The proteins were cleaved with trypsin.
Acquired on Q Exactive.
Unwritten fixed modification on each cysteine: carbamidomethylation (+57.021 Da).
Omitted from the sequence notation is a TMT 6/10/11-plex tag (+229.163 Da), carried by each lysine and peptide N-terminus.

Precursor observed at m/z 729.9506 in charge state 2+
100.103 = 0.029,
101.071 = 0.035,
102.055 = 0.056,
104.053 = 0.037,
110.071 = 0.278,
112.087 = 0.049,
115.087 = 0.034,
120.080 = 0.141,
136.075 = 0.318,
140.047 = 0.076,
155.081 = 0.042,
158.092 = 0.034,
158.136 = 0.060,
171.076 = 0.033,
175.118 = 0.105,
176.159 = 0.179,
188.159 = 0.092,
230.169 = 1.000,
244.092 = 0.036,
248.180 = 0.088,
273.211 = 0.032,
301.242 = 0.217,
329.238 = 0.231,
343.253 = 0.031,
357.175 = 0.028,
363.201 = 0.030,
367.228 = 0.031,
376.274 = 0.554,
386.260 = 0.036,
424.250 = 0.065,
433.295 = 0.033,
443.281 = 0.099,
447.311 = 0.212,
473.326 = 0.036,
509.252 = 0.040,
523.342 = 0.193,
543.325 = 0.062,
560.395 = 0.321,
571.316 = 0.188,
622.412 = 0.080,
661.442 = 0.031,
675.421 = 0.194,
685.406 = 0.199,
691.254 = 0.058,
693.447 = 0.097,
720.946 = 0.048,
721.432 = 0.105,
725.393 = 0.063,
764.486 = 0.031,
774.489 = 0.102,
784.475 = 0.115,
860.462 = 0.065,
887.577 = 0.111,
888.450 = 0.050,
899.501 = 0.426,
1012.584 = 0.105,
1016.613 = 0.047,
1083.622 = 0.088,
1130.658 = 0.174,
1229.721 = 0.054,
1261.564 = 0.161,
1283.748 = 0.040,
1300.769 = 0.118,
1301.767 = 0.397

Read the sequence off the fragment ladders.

In neutral form, the 2+ precursor at m/z 729.9506 has a mass of 1457.887 Da.

y ions: C-terminus first, starting mass water plus a proton (19.018):
y1 376.274: +357.256 = K(+229.16)
y2 447.311: +71.037 = A
y3 560.395: +113.084 = L/I
y4 675.421: +115.026 = D
y5 774.489: +99.068 = V
y6 887.577: +113.088 = L/I
y7 1016.613: +129.036 = E
y8 1130.658: +114.045 = N
Interval from the last y ion to the full peptide (MH+): 328.24 = V with the terminal +229.16

We read the b series from the N-terminus, starting from a proton (1.007):
b1 329.238: +328.231 = V with the terminal +229.16
b2 443.281: +114.043 = N
b4 685.406: +242.125 = a gap, perhaps E + L/I
b5 784.475: +99.069 = V
b6 899.501: +115.026 = D
b7 1012.584: +113.083 = L/I
b8 1083.622: +71.038 = A
Delta (MH+ - H2O - last b): 357.26 = K(+229.16)

The peptide in the match is VNELVDIAK, at 1457.886 Da by calculation. These steps cannot tell L from I.

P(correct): 0.99
Assigned peaks: {"immonium E": 102.055, "tag ion": 230.169, "int NE": 244.092, "a1": 301.242, "b1": 329.238, "int NEL": 357.175, "y1": 376.274, "b2": 443.281, "y2": 447.311, "y3": 560.395, "y4": 675.421, "b4": 685.406, "p-H2O++": 720.946, "p-NH3++": 721.432, "y5": 774.489, "b5": 784.475, "y6": 887.577, "b6": 899.501, "b7": 1012.584, "y7": 1016.613, "b8": 1083.622, "y8": 1130.658}